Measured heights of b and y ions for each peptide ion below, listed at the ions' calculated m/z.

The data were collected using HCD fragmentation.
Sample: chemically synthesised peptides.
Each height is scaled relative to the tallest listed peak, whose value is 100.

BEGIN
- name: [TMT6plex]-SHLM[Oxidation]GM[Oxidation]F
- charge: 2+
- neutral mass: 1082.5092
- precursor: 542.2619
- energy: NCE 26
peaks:
166.086|2 y1
313.122|8 y2
317.202|2 b1
357.694|26 b4++
370.143|11 y3
386.205|62 b5++
454.261|25 b2
459.722|100 b6++
517.179|9 y4
567.345|34 b3
630.263|6 y5
714.381|34 b4
771.402|9 b5
918.438|3 b6
END

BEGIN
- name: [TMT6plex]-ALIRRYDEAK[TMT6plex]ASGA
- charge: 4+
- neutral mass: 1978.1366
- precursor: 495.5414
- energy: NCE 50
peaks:
147.076|57 y2
234.108|9 y3
280.531|10 b5+++
301.207|66 b1
342.242|13 b4++
373.228|100 b7+++
414.291|83 b2
416.242|13 b8+++
420.292|4 b5++
439.921|5 b9+++
501.824|13 b6++
527.375|29 b3
559.338|47 b7++
623.859|9 b8++
659.377|34 b9++
662.403|6 y5
683.477|6 b4
733.441|4 y6
1317.748|8 b9
END

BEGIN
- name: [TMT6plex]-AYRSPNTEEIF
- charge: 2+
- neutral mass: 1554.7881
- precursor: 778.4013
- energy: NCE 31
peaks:
166.086|5 y1
279.170|3 y2
301.207|3 b1
459.753|3 b6++
510.277|2 b7++
574.799|19 b8++
620.372|4 b3
639.320|100 b9++
695.862|45 b10++
707.404|1 b4
849.399|1 y7
918.500|2 b6
1019.547|2 b7
1092.532|2 y9
1148.590|6 b8
1255.595|4 y10
1277.632|20 b9
1390.716|2 b10
END

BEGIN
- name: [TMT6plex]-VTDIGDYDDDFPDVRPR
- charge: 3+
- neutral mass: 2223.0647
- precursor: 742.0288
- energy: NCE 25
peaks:
175.119|4 y1
214.640|1 y3++
264.174|100 y4++
272.172|7 y2
329.239|3 b1
370.214|13 y6++
430.286|2 b2
443.748|82 y7++
501.262|24 y8++
527.341|4 y4
545.313|17 b3
558.775|19 y9++
658.397|3 b4
697.820|30 y11++
739.421|7 y6
830.446|23 b6
840.387|24 y14++
948.424|3 y16++
976.957|8 b15++
993.509|3 b7
1108.536|10 b8
1223.563|11 b9
1338.590|35 b10
1485.658|4 b11
1697.738|17 b13
END

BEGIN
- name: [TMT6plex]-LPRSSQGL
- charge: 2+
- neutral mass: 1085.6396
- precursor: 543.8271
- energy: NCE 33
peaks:
132.102|17 y1
189.123|34 y2
317.182|7 y3
342.224|14 b4++
343.254|100 b1
385.740|20 b5++
449.769|27 b6++
478.280|28 b7++
596.408|3 b3
744.400|89 y7
898.531|2 b6
END

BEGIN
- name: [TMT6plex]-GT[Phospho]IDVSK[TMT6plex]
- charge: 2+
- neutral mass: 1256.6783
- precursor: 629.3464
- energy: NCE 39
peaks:
287.192|38 b1
376.276|100 y1
463.308|52 y2
468.206|17 b2
562.376|94 y3
677.403|41 y4
696.317|13 b4
790.487|47 y5
795.385|5 b5
END

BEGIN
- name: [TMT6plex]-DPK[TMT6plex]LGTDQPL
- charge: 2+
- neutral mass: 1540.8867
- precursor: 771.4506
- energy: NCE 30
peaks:
132.102|1 y1
229.155|25 y2
345.197|38 b1
357.213|2 y3
485.310|2 b5++
535.834|3 b6++
593.348|100 b7++
657.377|45 b8++
705.903|4 b9++
799.508|1 b3
1185.688|4 b7
1197.704|7 y9
1313.747|3 b8
END

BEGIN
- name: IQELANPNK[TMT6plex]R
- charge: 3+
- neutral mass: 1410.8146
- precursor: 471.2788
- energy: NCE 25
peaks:
175.119|1 y1
242.150|12 b2
371.193|4 b3
372.240|6 y4++
429.261|4 y5++
464.780|11 y6++
521.322|19 y7++
585.843|100 y8++
649.873|26 y9++
END

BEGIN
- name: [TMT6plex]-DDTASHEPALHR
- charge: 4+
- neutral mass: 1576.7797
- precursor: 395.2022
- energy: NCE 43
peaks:
156.593|10 y2++
175.119|77 y1
297.180|2 y5++
312.178|48 y2
345.197|52 b1
425.262|19 y3
428.704|7 b6++
460.224|100 b2
493.225|5 b7++
496.299|15 y4
541.751|3 b8++
561.272|31 b3
593.352|50 y5
632.309|21 b4
702.341|7 b11++
719.341|31 b5
722.394|7 y6
END

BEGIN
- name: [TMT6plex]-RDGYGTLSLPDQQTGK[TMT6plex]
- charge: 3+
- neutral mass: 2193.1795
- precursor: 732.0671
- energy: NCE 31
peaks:
251.153|5 b2++
376.276|15 y1
433.297|48 y2
440.230|5 b6++
496.772|12 b7++
501.298|8 b2
501.775|70 y7++
534.345|65 y3
540.288|70 b8++
558.320|12 b3
596.830|80 b9++
645.356|15 b10++
662.403|32 y4
702.870|100 b11++
721.383|5 b4
766.899|27 b12++
790.462|40 y5
830.928|30 b13++
847.452|2 y14++
879.452|5 b6
881.452|12 b14++
905.489|20 y6
992.536|8 b7
1002.542|100 y7
1079.568|22 b8
1115.626|5 y8
1192.652|52 b9
1202.658|5 y9
1404.732|8 b11
1532.791|2 b12
END

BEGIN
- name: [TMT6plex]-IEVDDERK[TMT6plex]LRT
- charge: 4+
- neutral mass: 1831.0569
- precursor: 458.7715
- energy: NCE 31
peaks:
301.541|4 y5+++
343.254|4 b1
344.556|100 y6+++
373.758|3 y4++
382.898|24 y7+++
454.263|8 y9+++
472.297|11 b2
571.365|2 b3
686.392|12 b4
745.412|2 y10++
801.419|30 b5
END

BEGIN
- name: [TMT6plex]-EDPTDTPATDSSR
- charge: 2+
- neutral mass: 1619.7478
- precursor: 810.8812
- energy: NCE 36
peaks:
175.119|8 y1
262.151|2 y2
349.183|39 y3
359.213|16 b1
464.210|3 y4
474.240|100 b2
565.258|2 y5
571.292|1 b3
636.295|1 y6
672.340|3 b4
733.348|12 y7
787.367|46 b5
834.395|49 y8
888.415|13 b6
949.422|3 y9
1050.470|2 y10
1056.505|4 b8
1147.523|65 y11
1262.550|5 y12
1272.579|10 b10
1446.643|2 b12
END

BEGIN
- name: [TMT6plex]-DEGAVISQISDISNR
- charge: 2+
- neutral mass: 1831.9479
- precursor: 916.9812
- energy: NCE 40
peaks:
175.119|44 y1
289.162|9 y2
345.197|54 b1
376.194|16 y3
474.240|27 b2
489.278|100 y4
531.261|37 b3
602.298|92 b4
604.305|7 y5
616.336|1 y11++
691.337|8 y6
701.367|83 b5
804.421|5 y7
814.451|27 b6
901.483|11 b7
932.480|4 y8
1019.512|12 y9
1029.541|10 b8
1132.596|8 y10
1142.625|2 b9
1231.664|4 y11
1302.701|2 y12
1344.684|4 b11
1359.723|7 y13
1488.765|7 y14
END